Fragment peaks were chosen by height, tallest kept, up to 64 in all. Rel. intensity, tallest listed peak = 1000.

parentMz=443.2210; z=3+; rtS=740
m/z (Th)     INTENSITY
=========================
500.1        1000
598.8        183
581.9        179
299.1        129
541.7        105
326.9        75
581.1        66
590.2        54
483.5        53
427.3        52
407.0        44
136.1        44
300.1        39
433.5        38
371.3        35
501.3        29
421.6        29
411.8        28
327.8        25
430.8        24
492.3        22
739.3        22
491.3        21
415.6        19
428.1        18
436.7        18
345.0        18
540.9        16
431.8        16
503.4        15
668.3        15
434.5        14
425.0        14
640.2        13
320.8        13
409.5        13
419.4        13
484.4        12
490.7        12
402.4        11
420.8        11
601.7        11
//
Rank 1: MNVQQSDQLHK
Est. probability: 99%
Mods: none; Molecular formula: C54H90N18O19S; Monoisotopic mass: 1326.6350 Da; Share of listed intensity explained: 12%; Protein: Nuclease SbcCD subunit C (C8U37_1232, A0A2T5IBM3); Protein positions: 442-452; Organism: Trichococcus patagoniensis; Order not fixed by the main ion series: Q4-K11
Identified fragments:
492.3 y8^2+
541.7 y9^2+
598.8 y10^2+

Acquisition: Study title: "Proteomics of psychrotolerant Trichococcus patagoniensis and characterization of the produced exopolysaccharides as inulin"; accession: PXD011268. The sample was obtained from Trichococcus patagoniensis. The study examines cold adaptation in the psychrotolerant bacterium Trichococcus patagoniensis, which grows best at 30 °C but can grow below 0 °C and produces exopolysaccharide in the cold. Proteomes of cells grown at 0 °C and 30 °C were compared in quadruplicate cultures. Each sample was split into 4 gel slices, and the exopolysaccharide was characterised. Sample details: strain: DSM 18806T; material: cells; treatment: growth at 0 °C; extract: French press lysate, in-gel tryptic digest; fraction: gel slice a. Enzymatic digestion was performed using trypsin. Instrument: LTQ Orbitrap (fragmentation by CID). The fragment scans are low resolution (about ±0.5 m/z).